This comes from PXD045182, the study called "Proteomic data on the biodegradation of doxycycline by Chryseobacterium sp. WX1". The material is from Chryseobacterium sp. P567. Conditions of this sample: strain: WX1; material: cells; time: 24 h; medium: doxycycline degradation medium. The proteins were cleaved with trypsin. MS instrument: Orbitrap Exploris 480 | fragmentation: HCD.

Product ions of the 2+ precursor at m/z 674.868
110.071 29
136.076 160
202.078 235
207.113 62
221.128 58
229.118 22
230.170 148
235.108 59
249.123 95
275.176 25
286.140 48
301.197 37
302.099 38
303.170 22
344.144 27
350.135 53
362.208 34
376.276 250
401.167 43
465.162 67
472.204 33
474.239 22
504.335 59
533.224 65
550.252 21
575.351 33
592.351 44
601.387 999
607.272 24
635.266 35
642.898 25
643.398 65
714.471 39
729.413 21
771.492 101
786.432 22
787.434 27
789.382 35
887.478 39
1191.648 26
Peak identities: 136.076 imm Y, 207.113 a2, 229.118 internal-DL, 230.170 cleaved tag, 235.108 b2, 286.140 internal-DLG, 302.099 internal-ADD, 344.144 internal-DDL, 350.135 b3, 376.276 y1, 401.167 internal-DDLG, 465.162 b4, 504.335 y2, 601.387 y3, 607.272 a6, 635.266 b6, 714.471 y4, 771.492 y5
Rank 1: YADDLGIPQK(tmt) (99%)
Modifications: a TMT 6/10/11-plex tag on K10
Formula: C58[13C]4H98N13[15N]O19
Theoretical neutral mass: 1347.7237 Da
Explained intensity: 69%
Bonds covered: 8 of 9
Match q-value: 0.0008
Observed mass: 1347.721 Da
Order not fixed by the main ion series: Y1-A2